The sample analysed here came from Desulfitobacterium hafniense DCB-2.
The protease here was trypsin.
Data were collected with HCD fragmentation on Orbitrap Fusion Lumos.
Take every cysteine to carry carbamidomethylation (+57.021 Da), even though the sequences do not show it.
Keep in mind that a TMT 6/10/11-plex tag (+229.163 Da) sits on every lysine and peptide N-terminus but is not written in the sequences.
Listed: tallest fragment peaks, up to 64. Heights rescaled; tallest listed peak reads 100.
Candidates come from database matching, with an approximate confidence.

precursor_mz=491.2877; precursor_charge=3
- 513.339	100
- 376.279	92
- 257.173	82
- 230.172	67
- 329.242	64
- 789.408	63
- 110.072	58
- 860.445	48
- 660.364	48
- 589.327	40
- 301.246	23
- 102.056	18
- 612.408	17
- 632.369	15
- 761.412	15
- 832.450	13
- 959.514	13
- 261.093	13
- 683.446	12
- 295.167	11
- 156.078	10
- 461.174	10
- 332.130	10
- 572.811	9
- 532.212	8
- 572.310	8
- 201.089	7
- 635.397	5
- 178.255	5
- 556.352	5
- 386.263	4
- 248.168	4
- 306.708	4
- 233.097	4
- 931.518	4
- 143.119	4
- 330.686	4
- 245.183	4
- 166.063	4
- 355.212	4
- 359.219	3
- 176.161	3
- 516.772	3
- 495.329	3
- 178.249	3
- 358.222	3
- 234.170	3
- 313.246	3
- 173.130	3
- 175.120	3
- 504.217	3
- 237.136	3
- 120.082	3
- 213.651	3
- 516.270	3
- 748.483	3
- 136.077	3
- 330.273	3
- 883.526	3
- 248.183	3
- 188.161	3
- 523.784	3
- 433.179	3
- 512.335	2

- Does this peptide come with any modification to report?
  Reportable modification: yes; dioxidation on M3.

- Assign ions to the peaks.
  y1 at 376.279, y2 at 513.339, y2(2+) at 257.173, y3 at 612.408, y3(2+) at 306.708, y4 at 683.446, y6 at 883.526, y7(2+) at 523.784, y8(2+) at 572.310, b1 at 329.242, b3 at 589.327, b4 at 660.364, b5 at 789.408, b6 at 860.445, b7 at 959.514, y2-18 at 495.329, a1 at 301.246, a4 at 632.369, a5 at 761.412, a6 at 832.450, a7 at 931.518, AE internal at 201.089, PM(+31.99)-28 internal at 233.097, VH internal at 237.136, PM(+31.99) internal at 261.093, PM(+31.99)A internal at 332.130, PM(+31.99)AE internal at 461.174, PM(+31.99)AEA internal at 532.212, imm. E at 102.056, imm. H at 110.072, tag ion at 230.172, y8(2+) 13C at 572.811

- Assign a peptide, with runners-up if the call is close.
  VPM(+31.99)AEAVHK
Assignment confidence: 90%

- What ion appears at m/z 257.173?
  m/z 257.173 corresponds to y2(2+), i.e. the last 2 residues (HK), charge 2+.

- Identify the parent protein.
  ATP-dependent 6-phosphofructokinase (pfkA, B8FUE2), residues 342 to 350.

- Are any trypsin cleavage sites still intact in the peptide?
  Count: 0.